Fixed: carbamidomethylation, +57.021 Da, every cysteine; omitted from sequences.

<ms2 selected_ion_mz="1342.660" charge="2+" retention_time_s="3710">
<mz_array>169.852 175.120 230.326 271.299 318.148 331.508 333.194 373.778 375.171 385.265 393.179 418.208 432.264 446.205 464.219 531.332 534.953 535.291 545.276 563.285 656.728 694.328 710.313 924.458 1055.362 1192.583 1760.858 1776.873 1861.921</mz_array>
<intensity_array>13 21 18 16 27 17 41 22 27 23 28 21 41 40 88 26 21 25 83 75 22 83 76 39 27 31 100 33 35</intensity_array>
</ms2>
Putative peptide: AGYTAVM(ox)ITPLASAETNEDMAVVWK (prob. 90%)
PTMs: oxidation on M7 | Formula: C118H186N28O39S2 | Calculated monoisotopic mass: 2683.2873 Da | Intensity explained: 63% | Source protein: KN motif and ankyrin repeat domain-containing protein 4 (KANK4, Q5T7N3) | Organism: Homo sapiens | Precursor neutral mass: 2683.305 Da | Residues the ladder does not order: A1-T4, M7-I8, P10-E15, T16-A21, W24-K25
Fragment ions: 1760.858: y16+, 464.219: b5+, 545.276: b6-H2O+, 563.285: b6+, 333.194: y2+, 432.264: y3+, 446.205: b5-H2O+, 924.458: b9+, 1861.921: y17+, 1192.583: y10+, 393.179: b4+, 318.148: internal AVM(ox), 375.171: b4-H2O+, 531.332: y4+, 535.291: a6+

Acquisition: Derived from Homo sapiens. Enzyme: trypsin. Which fragmentation method? HCD.